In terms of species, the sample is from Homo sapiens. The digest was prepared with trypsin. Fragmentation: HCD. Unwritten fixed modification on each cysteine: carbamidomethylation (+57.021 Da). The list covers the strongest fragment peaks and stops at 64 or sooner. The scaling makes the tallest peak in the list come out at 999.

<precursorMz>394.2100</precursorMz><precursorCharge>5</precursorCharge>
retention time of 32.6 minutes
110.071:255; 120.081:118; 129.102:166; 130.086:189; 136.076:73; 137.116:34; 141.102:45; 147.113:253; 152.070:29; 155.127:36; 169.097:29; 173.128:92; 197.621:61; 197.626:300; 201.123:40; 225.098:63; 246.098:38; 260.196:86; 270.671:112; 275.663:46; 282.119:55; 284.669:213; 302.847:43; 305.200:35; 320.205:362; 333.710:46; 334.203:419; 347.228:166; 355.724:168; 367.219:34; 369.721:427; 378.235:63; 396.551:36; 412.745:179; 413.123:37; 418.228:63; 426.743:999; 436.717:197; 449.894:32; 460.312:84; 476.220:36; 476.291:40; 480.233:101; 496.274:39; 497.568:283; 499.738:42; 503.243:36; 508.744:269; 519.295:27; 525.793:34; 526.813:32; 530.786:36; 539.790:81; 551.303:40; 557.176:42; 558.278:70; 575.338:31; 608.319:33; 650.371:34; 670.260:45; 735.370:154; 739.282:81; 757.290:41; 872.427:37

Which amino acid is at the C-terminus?
K = lysine.

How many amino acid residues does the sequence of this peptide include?
Residue count: 18.

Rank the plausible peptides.
RRAPSVANVGSHCDLSLK
How sure: 0.99

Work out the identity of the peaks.
110.07: H immonium
129.10: y1-H2O
130.09: y1-NH3
141.10: int(AP-CO)
147.11: y1
169.10: int(AP)
173.13: int(LS-CO)
201.12: int(LS)
225.10: int(SH)
260.20: y2
275.66: b5-H2O++
282.12: int(GSH)
284.67: b5++
334.20: b6++
347.23: y3
367.22: b3-NH3
369.72: b7++
413.12: int(HCD)
418.23: b8-NH3++
426.74: b8++
436.72: y7++
460.31: y4
480.23: y8++
496.27: b10-NH3++
499.74: y9-H2O++
503.24: b14+++
508.74: y9++
539.79: b11-NH3++
551.30: b5-NH3
558.28: y10++
575.34: y5
608.32: b12-NH3++
650.37: b6-NH3
735.37: y6
872.43: y7

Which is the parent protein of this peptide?
Filamin-A (FLNA, P21333), residues 2148 to 2165.

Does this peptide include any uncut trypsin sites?
The count is 2, after R1 and R2.